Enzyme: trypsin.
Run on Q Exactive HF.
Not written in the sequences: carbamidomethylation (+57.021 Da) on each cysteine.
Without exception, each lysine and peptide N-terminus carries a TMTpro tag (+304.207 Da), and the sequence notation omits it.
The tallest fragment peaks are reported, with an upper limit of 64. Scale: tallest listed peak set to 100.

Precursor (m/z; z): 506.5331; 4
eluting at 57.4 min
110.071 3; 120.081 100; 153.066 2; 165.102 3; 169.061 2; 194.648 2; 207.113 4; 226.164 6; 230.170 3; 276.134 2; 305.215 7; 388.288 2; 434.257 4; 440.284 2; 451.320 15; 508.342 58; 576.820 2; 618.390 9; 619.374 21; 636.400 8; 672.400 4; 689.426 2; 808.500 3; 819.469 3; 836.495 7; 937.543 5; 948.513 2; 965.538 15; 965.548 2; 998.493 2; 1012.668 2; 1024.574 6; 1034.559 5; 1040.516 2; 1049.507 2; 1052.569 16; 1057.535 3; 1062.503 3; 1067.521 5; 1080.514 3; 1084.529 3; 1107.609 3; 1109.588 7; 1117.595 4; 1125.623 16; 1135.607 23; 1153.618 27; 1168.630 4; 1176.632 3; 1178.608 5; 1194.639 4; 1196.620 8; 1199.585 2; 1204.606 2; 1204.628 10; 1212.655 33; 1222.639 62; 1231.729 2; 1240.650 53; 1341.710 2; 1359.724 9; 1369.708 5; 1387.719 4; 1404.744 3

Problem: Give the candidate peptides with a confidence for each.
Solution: {"REVFESTSFQGK": "99%"}

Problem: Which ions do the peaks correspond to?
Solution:
- y1, 451.320
- y1²⁺, 226.164
- y2, 508.342
- y3, 636.400
- b3, 689.426
- b4, 836.495
- b5, 965.538
- b6, 1052.569
- b7, 1153.618
- b8, 1240.650
- b9, 1387.719
- y3-H2O, 618.390
- y3-NH3, 619.374
- b3-NH3, 672.400
- b4-NH3, 819.469
- b5-NH3, 948.513
- b6-H2O, 1034.559
- b7-H2O, 1135.607
- b8-H2O, 1222.639
- b9-H2O, 1369.708
- a4, 808.500
- a5, 937.543
- a6, 1024.574
- a7, 1125.623
- a8, 1212.655
- a9, 1359.724
- int(FQ), 276.134
- imm. F, 120.081
- whole tag, 305.215

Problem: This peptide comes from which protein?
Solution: F-box protein 41 (Fbxo41, A0A0G2K9A9), residues 81 to 92.